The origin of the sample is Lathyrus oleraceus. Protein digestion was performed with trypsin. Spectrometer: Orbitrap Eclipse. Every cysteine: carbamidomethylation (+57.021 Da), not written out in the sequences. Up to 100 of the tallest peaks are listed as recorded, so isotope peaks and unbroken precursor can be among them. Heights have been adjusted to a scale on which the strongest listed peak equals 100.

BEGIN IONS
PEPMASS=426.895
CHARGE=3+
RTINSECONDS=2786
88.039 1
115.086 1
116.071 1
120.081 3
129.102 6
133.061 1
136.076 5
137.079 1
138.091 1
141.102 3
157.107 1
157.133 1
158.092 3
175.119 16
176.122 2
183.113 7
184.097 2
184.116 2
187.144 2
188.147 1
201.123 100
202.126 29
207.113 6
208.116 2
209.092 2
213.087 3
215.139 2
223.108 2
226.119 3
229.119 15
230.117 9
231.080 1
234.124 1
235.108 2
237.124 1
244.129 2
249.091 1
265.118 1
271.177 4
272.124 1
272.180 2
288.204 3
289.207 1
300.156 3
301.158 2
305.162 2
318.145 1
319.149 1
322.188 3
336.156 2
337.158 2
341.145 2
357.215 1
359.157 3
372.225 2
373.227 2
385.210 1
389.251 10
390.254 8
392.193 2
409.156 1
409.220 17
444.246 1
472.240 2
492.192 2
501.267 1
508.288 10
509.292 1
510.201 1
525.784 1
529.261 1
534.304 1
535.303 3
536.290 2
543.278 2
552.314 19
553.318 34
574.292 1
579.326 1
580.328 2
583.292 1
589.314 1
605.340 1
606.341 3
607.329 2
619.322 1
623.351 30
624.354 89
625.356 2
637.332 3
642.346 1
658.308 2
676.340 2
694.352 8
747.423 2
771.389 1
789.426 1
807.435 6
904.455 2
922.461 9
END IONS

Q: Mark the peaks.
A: 175.119 (y1); 322.188 (y2); 409.220 (y3); 508.288 (y4); 637.332 (y5); 694.352 (y6); 807.435 (y7); 922.461 (y8); 525.784 (y9 2+); 583.292 (y10 2+); 229.119 (b2); 357.215 (b3); 472.240 (b4); 642.346 (b6); 771.389 (b7); 157.107 (y1-H2O); 158.092 (y1-NH3); 305.162 (y2-NH3); 392.193 (y3-NH3); 619.322 (y5-H2O); 676.340 (y6-H2O); 789.426 (y7-H2O); 904.455 (y8-H2O); 574.292 (y10-H2O 2+); 201.123 (a2); 444.246 (a4); 207.113 (internal-SF-CO); 235.108 (internal-SF); 244.129 (internal-DK); 359.157 (internal-DKD); 88.039 (immonium D); 120.081 (immonium F); 176.122 (y1 isotope); 202.126 (a2 isotope); 208.116 (internal-SF-CO isotope); 509.292 (y4 isotope)

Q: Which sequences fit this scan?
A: IDKDLGEVSFR
Conf.: very strong, 99%
Apparently also in the isolation window: DLAYTLR (2+, m/z 426.23): 288.204 (y2); 300.156 (b3); 389.251 (y3); 552.314 (y4); 623.351 (y5)